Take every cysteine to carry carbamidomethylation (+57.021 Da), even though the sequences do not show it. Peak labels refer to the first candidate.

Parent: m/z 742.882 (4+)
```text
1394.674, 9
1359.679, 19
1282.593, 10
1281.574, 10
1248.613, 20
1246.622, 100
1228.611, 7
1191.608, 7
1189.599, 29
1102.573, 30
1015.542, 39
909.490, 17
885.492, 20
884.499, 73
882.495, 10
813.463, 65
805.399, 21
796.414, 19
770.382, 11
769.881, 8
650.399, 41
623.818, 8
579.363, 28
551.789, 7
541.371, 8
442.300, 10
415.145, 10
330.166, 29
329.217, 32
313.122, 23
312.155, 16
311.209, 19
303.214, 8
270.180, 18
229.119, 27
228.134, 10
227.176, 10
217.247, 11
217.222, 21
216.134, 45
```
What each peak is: 303.21 is y2 +KR | 579.36 is y4 +YL | 650.40 is y5 +A | 813.46 is y6 +Y | 884.50 is y7 +A | 1015.54 is y8 +M | 1102.57 is y9 +S | 551.79 is y9²⁺ | 1189.60 is y10 +S | 1246.62 is y11 +G | 623.82 is y11²⁺ | 216.13 is b2 +SK | 329.22 is b3 +I | 442.30 is b4 +L | 541.37 is b5 +V | 769.88 is b14²⁺ | 805.40 is b15²⁺ +A | 1228.61 is y11-H2O | 311.21 is b3-H2O | 227.18 is int IL | 415.15 is int PDSD | 770.38 is b14²⁺ 13C
Peptide: SKILVFGHQNPDSDAIGSSMAYAYLKR
Confidence: almost certain, 99%
Modified residues: none | Theoretical neutral mass: 2967.4913 Da | Share of listed intensity explained: 67% | Backbone bonds with an ion: 15 of 26 | Protein's organism: Streptococcus mutans | Residues whose order the peaks leave open: S1-K2, F6-D14, Y24-L25, K26-R27

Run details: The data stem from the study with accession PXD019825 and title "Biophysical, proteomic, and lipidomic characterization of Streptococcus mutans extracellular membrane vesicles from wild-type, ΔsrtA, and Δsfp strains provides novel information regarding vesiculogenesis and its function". Source organism: Streptococcus mutans serotype C. Experimental condition: material: cytoplasmic membrane; medium: Terleckyj defined medium; genotype: sfp deletion. Proteolysis: trypsin. Run on Q Exactive HF.